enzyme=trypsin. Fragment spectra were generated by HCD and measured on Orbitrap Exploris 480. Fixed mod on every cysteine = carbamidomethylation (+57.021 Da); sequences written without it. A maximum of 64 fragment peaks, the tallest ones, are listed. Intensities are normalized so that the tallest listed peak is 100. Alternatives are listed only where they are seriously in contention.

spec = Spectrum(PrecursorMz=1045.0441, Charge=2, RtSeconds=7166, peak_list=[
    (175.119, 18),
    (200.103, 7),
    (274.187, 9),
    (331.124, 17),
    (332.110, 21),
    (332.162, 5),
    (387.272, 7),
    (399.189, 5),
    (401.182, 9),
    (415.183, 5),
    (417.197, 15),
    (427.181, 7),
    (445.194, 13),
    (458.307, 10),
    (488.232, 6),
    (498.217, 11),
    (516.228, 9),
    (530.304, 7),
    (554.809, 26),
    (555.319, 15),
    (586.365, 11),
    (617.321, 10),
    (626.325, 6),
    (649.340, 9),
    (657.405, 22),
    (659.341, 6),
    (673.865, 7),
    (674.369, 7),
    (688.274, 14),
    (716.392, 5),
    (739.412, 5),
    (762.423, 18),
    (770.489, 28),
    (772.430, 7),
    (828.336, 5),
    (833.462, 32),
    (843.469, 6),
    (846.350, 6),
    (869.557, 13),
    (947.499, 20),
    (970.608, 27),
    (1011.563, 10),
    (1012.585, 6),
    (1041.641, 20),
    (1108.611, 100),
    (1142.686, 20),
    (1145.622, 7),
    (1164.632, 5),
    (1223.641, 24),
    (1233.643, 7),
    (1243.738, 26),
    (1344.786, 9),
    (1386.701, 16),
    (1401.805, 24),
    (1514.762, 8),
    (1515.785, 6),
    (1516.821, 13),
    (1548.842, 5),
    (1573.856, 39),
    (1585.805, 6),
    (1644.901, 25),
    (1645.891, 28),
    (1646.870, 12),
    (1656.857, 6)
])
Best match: TN(deam)DIAGDGTTTATVLAQAIVR
Match probability: 50%
Close rivals: TN(deam)DLAGDGTTTATVLAQAIVR, 50%
These differ only by I and L, which have the same mass.
Observed mass: 2088.074 Da
Annotated peaks (first sequence): [(175.119, "y1"), (274.187, "y2"), (387.272, "y3"), (458.307, "y4"), (586.365, "y5"), (657.405, "y6"), (770.489, "y7"), (869.557, "y8"), (970.608, "y9"), (1041.641, "y10"), (1142.686, "y11"), (1243.738, "y12"), (1344.786, "y13"), (1401.805, "y14"), (1516.821, "y15"), (1573.856, "y16"), (1644.901, "y17"), (332.110, "b3"), (445.194, "b4"), (516.228, "b5"), (688.274, "b7"), (846.350, "b9"), (427.181, "b4-18"), (498.217, "b5-18"), (828.336, "b9-18"), (417.197, "a4"), (488.232, "a5"), (200.103, "int AQ"), (331.124, "int GDGT"), (415.183, "int N(deam)DIA"), (1645.891, "y17+i")]